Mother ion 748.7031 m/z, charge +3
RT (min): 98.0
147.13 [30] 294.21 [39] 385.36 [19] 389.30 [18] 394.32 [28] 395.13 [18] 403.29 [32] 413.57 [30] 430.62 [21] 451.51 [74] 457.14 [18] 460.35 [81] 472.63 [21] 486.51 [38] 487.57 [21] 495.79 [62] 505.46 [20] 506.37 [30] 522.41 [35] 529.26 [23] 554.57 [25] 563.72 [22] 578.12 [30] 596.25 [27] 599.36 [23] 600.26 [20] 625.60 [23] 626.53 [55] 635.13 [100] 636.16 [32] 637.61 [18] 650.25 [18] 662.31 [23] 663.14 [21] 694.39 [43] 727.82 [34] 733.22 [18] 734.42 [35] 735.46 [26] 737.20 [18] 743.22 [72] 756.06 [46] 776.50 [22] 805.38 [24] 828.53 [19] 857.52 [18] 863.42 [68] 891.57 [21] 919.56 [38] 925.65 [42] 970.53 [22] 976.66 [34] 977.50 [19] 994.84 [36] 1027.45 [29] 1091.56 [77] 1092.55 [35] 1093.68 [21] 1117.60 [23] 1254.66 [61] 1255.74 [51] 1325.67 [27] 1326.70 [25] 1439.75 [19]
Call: (+42.01)-NTHATTHNAYDLEVIDIFK, 35%
Neutral mass: 2243.087 Da
What each peak is: 147.13: y1 +K, 294.21: y2 +F, 522.41: y4 +DI, 734.42: y6 +VI, 863.42: y7 +E, 976.66: y8 +L, 1091.56: y9 +D, 1254.66: y10 +Y, 1325.67: y11 +A, 1439.75: y12 +N, 925.65: y16²⁺, 403.29: b7²⁺, 460.35: b8²⁺ +N, 495.79: b9²⁺ +A, 385.36: b10³⁺ +Y, 756.06: b13²⁺ +DLE, 389.30: y3-H2O, 650.25: b6-H2O, 635.13: b11²⁺ or y5, 805.38: b7 or b14²⁺, 919.56: b16²⁺ or b8, 977.50: y8 M+1, 1092.55: y9 M+1, 1255.74: y10 M+1, 1326.70: y11 M+1

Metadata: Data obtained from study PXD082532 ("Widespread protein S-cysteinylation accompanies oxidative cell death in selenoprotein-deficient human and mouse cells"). Species in the dataset: Homo sapiens and Mus musculus. Recorded for this sample: extract: in-gel tryptic digest. Proteins were proteolysed with trypsin. Mass spectrometer: Orbitrap Fusion Lumos. Fragmentation method: HCD. Low-resolution MS/MS; allow 0.5 m/z on fragment masses.